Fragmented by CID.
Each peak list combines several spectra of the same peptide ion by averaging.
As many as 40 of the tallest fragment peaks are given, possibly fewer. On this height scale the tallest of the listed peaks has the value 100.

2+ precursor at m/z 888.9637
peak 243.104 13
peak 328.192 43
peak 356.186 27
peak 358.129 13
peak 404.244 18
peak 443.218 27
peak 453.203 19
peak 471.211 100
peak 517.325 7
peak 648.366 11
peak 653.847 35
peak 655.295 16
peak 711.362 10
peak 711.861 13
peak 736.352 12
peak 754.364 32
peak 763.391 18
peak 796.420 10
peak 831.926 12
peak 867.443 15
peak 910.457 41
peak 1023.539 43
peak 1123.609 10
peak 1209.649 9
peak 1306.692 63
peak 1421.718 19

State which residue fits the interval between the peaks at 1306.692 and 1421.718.
The step is 115.026; aspartate (D) has residue mass 115.027 and matches it.

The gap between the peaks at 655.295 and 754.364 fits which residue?
It works out to 99.069, which fits valine (V) (residue mass 99.068).

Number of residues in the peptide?
Residue count: 18.

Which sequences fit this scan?
GGAGLDPSVIFDMISVAK (prob. 99%)

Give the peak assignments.
* 404.244 = y4+
* 517.325 = y5+
* 648.366 = y6+
* 763.391 = y7+
* 910.457 = y8+
* 1023.539 = y9+
* 1209.649 = y11+
* 1306.692 = y12+
* 653.847 = y12++
* 1421.718 = y13+
* 711.362 = y13++
* 796.420 = y15++
* 831.926 = y16++
* 243.104 = b4+
* 356.186 = b5+
* 471.211 = b6+
* 655.295 = b8+
* 754.364 = b9+
* 867.443 = b10+
* 453.203 = b6-H2O+
* 736.352 = b9-H2O+
* 328.192 = a5+
* 443.218 = a6+
* 711.861 = y13++ isotope

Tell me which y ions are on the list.
y4, y5, y6, y7, y8, y9, y11, y12, y13, y15 and y16.

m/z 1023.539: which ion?
m/z 1023.539 is identified as y9+, representing the last 9 residues (IFDMISVAK), charge 1+.

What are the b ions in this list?
b4, b5, b6, b8, b9 and b10.